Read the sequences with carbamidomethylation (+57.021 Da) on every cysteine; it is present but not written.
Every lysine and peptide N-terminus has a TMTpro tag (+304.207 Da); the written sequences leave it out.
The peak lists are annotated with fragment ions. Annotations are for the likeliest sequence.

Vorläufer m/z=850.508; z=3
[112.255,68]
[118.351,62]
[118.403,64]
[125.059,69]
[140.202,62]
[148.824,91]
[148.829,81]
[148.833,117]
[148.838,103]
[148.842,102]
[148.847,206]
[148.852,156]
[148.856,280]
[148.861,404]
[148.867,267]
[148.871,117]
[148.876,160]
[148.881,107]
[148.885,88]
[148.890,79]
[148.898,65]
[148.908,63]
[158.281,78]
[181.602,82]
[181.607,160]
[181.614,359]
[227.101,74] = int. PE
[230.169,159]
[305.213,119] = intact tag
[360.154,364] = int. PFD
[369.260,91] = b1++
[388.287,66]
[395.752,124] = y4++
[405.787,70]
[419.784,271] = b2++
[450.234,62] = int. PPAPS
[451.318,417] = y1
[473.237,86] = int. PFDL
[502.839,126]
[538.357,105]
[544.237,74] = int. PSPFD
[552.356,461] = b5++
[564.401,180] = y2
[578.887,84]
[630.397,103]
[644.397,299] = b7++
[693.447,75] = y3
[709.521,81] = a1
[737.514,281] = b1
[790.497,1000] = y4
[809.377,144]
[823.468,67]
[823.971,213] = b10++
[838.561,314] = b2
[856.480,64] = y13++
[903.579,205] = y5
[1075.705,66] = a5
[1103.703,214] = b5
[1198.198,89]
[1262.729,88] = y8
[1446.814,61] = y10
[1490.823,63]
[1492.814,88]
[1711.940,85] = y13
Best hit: KTPPAPSPFDLPELK
Match confidence: 99%
Elemental formula: C101[13C]21H196N20[15N]6O31
Monoisotopic mass: 2548.5086 Da
Matched intensity: 54%
Protein: Chromosome-associated kinesin KIF4A (KIF4A, O95239)
Protein positions: 1180-1194
Neutral mass: 2548.502 Da

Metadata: The sample comes from Homo sapiens. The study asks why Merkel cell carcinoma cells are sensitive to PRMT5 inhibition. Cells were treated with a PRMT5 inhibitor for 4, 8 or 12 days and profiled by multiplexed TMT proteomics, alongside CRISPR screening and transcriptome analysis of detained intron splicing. Sample conditions: material: Merkel cell carcinoma cells. Digestion of the proteins employed trypsin. The instrument in this experiment was Orbitrap Eclipse; ions were fragmented by HCD.